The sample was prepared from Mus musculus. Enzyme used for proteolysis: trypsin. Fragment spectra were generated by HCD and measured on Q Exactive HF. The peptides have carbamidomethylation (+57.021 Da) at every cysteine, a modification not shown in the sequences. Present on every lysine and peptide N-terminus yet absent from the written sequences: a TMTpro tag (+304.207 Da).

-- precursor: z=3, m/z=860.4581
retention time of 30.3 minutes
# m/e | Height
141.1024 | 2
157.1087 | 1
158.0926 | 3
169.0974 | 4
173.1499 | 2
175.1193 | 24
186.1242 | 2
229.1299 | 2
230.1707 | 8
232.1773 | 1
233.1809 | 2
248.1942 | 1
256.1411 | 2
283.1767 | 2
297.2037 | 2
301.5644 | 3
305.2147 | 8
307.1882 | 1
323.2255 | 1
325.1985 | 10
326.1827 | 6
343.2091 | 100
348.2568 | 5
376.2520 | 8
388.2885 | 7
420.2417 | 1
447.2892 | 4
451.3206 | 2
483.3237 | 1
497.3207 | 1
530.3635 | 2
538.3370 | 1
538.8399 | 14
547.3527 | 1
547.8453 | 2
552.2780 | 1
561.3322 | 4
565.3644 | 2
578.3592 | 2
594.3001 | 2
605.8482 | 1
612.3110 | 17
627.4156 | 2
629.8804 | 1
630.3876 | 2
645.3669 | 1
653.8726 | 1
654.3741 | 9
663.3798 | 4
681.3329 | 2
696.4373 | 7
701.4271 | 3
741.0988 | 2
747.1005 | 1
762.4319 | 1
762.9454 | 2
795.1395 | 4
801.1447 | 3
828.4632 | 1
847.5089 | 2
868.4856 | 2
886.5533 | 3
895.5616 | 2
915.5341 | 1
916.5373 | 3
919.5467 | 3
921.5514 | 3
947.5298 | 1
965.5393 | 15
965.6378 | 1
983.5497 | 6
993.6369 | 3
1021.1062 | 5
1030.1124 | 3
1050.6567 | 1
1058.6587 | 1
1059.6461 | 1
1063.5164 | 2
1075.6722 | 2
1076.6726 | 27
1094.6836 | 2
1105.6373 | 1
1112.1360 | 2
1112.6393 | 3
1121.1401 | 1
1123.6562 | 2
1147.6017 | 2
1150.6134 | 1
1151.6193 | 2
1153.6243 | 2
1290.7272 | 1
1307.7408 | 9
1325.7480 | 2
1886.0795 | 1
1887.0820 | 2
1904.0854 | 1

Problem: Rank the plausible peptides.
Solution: AANKT[Phospho]PPKS[Phospho]PGDPAR
ID confidence: firm, 99%
Alternative assignments: none found

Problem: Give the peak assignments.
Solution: 175.12 -> y1; 343.21 -> y3; 612.31 -> y6; 376.25 -> b1; 447.29 -> b2; 561.33 -> b3; 993.64 -> b4; 497.32 -> b4 2+; 157.11 -> y1-H2O; 158.09 -> y1-NH3; 229.13 -> y2-NH3; 325.20 -> y3-H2O; 326.18 -> y3-NH3; 594.30 -> y6-H2O; 681.33 -> y7-H3PO4; 605.85 -> y9-H3PO4 2+; 1307.74 -> y10-H3PO4; 654.37 -> y10-H3PO4 2+; 1076.67 -> b5-H3PO4; 538.84 -> b5-H3PO4 2+; 348.26 -> a1; 965.64 -> a4; 141.10 -> PA-CO internal; 169.10 -> PA internal; 530.36 -> PK internal; 547.35 -> NK internal; 627.42 -> PPK internal; 305.21 -> intact tag

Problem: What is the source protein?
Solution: Tubulin polymerization-promoting protein (Tppp, Q7TQD2), residues 11 to 25.

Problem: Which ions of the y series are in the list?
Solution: y1, y3 and y6.

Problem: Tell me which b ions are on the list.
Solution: b1, b2, b3 and b4.

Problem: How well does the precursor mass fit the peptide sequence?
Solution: The calculated value is m/z 860.4570, and the resulting error is +1.3 ppm.